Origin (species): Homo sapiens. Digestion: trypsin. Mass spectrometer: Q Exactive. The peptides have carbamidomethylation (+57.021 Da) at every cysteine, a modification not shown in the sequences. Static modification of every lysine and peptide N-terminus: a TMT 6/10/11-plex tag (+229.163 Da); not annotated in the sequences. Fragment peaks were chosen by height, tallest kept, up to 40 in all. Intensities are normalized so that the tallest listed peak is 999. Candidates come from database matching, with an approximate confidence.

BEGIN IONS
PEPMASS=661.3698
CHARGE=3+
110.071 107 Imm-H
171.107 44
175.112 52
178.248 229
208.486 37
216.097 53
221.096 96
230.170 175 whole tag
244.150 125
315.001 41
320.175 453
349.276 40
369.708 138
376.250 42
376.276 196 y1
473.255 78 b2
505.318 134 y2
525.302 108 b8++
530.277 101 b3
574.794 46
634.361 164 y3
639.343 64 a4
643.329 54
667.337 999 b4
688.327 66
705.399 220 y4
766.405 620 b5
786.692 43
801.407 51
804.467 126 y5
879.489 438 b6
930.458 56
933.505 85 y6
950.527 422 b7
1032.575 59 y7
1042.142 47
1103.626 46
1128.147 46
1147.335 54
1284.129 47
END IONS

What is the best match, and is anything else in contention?
QDGHVLAVEVAEEK 0.99

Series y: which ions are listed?
y1, y2, y3, y4, y5, y6 and y7.

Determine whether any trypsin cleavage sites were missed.
There are none.

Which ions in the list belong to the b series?
b2, b3, b4, b5, b6, b7 and b8.